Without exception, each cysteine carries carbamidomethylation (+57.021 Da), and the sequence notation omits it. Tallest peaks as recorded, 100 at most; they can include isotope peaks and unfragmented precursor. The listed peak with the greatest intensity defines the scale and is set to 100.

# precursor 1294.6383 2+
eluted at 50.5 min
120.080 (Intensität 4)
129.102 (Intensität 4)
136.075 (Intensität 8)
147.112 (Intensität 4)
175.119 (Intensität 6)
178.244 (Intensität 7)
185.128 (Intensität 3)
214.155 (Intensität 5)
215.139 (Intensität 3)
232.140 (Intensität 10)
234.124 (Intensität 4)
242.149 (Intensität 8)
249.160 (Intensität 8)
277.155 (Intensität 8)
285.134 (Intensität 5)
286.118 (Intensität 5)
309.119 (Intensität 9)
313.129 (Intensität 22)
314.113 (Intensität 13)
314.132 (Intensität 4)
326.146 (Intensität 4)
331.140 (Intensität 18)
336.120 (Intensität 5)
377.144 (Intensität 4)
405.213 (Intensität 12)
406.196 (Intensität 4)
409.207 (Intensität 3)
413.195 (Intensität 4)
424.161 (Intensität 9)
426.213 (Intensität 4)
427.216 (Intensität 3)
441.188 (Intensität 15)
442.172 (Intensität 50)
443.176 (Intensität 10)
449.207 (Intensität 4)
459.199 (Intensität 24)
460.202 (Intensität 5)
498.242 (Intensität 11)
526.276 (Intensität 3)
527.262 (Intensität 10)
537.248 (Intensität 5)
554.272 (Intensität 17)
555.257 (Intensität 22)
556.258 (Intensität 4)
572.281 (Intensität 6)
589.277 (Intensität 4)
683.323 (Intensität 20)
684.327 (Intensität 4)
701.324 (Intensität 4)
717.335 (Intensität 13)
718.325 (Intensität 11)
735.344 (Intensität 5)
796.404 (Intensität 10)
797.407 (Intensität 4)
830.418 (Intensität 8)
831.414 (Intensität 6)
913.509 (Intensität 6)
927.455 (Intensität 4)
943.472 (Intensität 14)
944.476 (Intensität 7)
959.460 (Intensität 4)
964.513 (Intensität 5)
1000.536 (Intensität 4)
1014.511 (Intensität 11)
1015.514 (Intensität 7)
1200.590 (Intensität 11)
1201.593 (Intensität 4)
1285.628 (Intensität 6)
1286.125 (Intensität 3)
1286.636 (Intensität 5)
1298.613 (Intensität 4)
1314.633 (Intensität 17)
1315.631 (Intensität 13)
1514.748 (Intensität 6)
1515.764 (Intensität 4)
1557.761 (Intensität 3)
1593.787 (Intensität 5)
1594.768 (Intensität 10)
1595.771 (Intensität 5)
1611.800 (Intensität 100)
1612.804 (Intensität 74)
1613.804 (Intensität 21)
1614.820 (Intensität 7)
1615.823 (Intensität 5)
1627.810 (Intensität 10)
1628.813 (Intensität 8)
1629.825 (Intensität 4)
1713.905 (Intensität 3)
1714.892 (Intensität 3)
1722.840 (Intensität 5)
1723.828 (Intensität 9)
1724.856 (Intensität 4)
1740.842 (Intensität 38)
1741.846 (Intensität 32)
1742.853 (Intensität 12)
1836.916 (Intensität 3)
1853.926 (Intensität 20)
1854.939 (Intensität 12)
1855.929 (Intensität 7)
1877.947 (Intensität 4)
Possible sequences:
- QW[Oxidation]QIYIEPSINWAFLGQHEGR (0.75)
Ion assignments: 175.119 y1, 232.140 y2, 498.242 y4, 683.323 y6, 796.404 y7, 943.472 y8, 1014.511 y9, 1200.590 y10, 1314.633 y11, 1514.748 y13, 1611.800 y14, 1740.842 y15, 1853.926 y16, 331.140 b2, 459.199 b3, 572.281 b4, 735.344 b5, 1593.787 y14-H2O, 1594.768 y14-NH3, 1722.840 y15-H2O, 1723.828 y15-NH3, 313.129 b2-H2O, 314.113 b2-NH3, 441.188 b3-H2O, 442.172 b3-NH3, 554.272 b4-H2O, 555.257 b4-NH3, 717.335 b5-H2O, 718.325 b5-NH3, 830.418 b6-H2O, 959.460 b7-H2O, 1285.628 p-H2O 2+, 214.155 QI-CO internal, 242.149 QI internal, 249.160 IY-CO internal, 277.155 IY internal, 314.132 EPS internal, 405.213 QIY internal, 406.196 YIE internal, 427.216 IEPS internal, 120.080 immonium F, 136.075 immonium Y, 443.176 b3-NH3 isotope, 460.202 b3 isotope, 556.258 b4-NH3 isotope, 684.327 y6 isotope, 797.407 y7 isotope, 831.414 b6-H2O isotope, 944.476 y8 isotope, 1015.514 y9 isotope, 1201.593 y10 isotope, 1286.125 p-H2O 2+ isotope, 1286.636 p-H2O 2+ 2nd isotope, 1315.631 y11 isotope, 1515.764 y13 isotope, 1595.771 y14-NH3 isotope, 1612.804 y14 isotope, 1613.804 y14 2nd isotope, 1614.820 y14 3rd isotope, 1741.846 y15 isotope, 1742.853 y15 2nd isotope, 1854.939 y16 isotope, 1855.929 y16 2nd isotope

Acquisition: The sample material stems from Prevotella intermedia ATCC 25611 = DSM 20706. Conditions of this sample: strain: ATCC 25611; medium: brain-heart infusion and tryptic soy broth with hemin, vitamin K and cysteine; time: 24 h growth. Digested with trypsin. The data come from Orbitrap Fusion Lumos.